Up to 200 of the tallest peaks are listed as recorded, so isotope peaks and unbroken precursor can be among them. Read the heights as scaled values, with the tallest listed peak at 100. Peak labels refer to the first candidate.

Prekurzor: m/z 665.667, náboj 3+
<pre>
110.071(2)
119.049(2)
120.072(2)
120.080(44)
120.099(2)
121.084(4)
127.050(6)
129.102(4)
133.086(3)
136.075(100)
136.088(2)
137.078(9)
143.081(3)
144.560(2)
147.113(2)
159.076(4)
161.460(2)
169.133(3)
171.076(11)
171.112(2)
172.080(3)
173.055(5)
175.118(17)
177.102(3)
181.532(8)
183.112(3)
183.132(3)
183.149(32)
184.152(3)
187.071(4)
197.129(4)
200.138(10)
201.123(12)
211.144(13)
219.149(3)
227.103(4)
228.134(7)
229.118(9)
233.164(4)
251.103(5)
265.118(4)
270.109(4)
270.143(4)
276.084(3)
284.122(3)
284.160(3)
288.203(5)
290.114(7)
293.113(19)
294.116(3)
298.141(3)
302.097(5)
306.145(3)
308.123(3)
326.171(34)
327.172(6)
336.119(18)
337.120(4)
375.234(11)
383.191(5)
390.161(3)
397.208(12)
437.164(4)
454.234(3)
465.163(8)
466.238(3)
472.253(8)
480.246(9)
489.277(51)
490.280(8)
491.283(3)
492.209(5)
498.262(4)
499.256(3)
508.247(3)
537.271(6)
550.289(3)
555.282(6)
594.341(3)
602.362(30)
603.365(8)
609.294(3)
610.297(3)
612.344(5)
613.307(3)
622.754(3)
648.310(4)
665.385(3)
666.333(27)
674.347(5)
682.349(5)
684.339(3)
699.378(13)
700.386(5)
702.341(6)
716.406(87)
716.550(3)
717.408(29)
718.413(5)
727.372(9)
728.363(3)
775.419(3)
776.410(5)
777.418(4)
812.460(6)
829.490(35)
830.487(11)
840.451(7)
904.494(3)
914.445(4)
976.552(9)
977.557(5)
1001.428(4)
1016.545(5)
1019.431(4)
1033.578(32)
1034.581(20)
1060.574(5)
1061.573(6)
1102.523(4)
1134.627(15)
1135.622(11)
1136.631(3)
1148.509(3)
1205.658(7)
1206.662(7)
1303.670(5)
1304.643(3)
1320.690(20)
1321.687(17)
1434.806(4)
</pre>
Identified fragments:
120.080	F immonium
121.084	F immonium iso1
136.075	Y immonium
137.078	Y immonium iso1
159.076	int(TG)
173.055	b2
175.118	y1
183.112	int(SL-H2O)
183.149	int(PI-CO)
184.152	int(PI-CO) iso1
187.071	int(DA)
200.138	int(IN-CO)
201.123	int(SL)
211.144	int(PI)
227.103	int(EP)
228.134	int(IN)
229.118	int(ID)
265.118	int(YE-CO)
288.203	y2
293.113	int(YE)
294.116	int(YE) iso1
306.145	int(TGF)
308.123	a3
326.171	int(PID)
327.172	int(PID) iso1
336.119	b3
337.120	b3 iso1
375.234	y3
397.208	int(PIDA)
437.164	a4
465.163	b4
472.253	y4-NH3
489.277	y4
490.280	y4 iso1
491.283	y4 iso2
602.362	y5
603.365	y5 iso1
699.378	y6-NH3
700.386	y6-NH3 iso1
716.406	y6
717.408	y6 iso1
718.413	y6 iso2
812.460	y7-NH3
829.490	y7
830.487	y7 iso1
976.552	y8
977.557	y8 iso1
1001.428	b10-H2O
1016.545	y9-NH3
1019.431	b10
1033.578	y9
1034.581	y9 iso1
1134.627	y10
1135.622	y10 iso1
1136.631	y10 iso2
1205.658	y11
1206.662	y11 iso1
1303.670	y12-NH3
1320.690	y12
1321.687	y12 iso1
Proposed sequence: GDYEPIDATGFININSLR
Confidence: confident
PTMs: none
Elemental formula: C88H135N23O30
Monoisotopic mass: 1993.9745 Da
Explained intensity: 74%
Backbone bonds with an ion: 15 of 17
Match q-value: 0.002
Protein match: Argininosuccinate synthase (Ass1, P16460)
Organism: Mus musculus

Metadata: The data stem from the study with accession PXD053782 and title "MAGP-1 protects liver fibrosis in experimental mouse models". Source species: Mus musculus. Sample conditions: material: liver extracellular matrix scaffold; genotype: wild type (Mfap2+/+ littermate); treatment: carbon tetrachloride (CCl4) injection; time: 8 weeks of CCl4; extract: decellularized insoluble matrix, in-solution digest. Proteins were digested with trypsin. Mass spectrometer: LTQ Orbitrap Elite. Fragmentation method: HCD.